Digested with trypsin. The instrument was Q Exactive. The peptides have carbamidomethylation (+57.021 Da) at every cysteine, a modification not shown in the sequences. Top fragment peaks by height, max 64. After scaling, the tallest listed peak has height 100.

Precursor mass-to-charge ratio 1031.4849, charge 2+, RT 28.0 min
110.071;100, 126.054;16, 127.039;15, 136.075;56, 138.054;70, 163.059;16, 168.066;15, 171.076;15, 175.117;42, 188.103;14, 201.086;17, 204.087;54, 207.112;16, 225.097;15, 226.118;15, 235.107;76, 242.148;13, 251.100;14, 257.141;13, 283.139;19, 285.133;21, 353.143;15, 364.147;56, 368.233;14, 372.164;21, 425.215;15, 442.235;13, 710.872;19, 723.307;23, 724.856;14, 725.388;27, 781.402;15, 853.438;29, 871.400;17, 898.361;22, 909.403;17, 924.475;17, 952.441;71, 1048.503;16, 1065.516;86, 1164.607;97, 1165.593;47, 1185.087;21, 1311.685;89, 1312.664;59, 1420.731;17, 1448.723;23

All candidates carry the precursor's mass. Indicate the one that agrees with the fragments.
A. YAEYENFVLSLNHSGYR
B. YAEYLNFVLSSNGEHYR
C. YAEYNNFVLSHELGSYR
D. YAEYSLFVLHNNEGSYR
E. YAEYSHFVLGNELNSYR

Choose E, YAEYSHFVLGNELNSYR. Ion matches (b and y): 3 for A, 3 for B, 4 for C, 6 for D and 11 for E.

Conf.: very high
Assignments:
ion	m/z
y1	175.117
y3	425.215
y8	952.441
y9	1065.516
y10	1164.607
y11	1311.685
y12	1448.723
y12++	724.856
b2	235.107
b3	364.147
b7	898.361
y9-NH3	1048.503
a2	207.112
AE internal	201.086
SH internal	225.097
YS internal	251.100
HF internal	285.133
SHF internal	372.164
imm. H	110.071
imm. Y	136.075